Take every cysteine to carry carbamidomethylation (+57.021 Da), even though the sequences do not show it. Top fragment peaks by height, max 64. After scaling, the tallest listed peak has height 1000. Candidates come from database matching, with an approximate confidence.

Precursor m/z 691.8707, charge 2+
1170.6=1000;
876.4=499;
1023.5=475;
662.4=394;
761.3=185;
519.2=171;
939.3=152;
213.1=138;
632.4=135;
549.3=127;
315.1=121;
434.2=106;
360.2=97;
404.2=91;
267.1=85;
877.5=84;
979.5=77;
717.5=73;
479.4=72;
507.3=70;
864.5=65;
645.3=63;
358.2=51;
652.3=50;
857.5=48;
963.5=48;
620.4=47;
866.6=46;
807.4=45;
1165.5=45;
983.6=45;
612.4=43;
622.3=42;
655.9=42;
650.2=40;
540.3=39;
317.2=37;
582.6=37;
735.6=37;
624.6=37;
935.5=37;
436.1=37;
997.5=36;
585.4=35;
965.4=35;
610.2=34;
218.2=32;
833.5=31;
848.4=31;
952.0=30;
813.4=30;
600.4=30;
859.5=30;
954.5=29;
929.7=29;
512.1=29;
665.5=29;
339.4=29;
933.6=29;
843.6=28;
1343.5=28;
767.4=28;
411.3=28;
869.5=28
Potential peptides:
#1 VLFFDELDSVAK, probability 99%
Modifications: none; Formula: C65H99N13O20; Theoretical neutral mass: 1381.7129 Da; Cleavages seen: 9 of 11; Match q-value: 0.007
Marked peaks: 218.2 (y2) | 317.2 (y3) | 404.2 (y4) | 519.2 (y5) | 632.4 (y6) | 761.3 (y7) | 876.4 (y8) | 1023.5 (y9) | 1170.6 (y10) | 213.1 (b2) | 360.2 (b3) | 507.3 (b4) | 622.3 (b5) | 864.5 (b7) | 979.5 (b8) | 1165.5 (b10) | 479.4 (a4) | 877.5 (y8 isotope)

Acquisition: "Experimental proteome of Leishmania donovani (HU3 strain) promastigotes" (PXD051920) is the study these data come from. Sample source (organism): Leishmania donovani. Mid-log promastigotes lysed in SDS/urea buffer; S-Trap trypsin digestion or short-run SDS-PAGE in-gel digestion with trypsin or chymotrypsin; C18 desalting; nanoLC (180 min gradient, C18) on LTQ-Orbitrap Velos Pro, top-20 DDA with dynamic exclusion. Recorded for this sample: strain: HU3; material: promastigote cells; time: mid-logarithmic growth phase; medium: RPMI with 10% fetal bovine serum and hemin. The protease used was trypsin. MS instrument: LTQ Orbitrap Velos. Expect fragment mass errors of up to 0.5 m/z.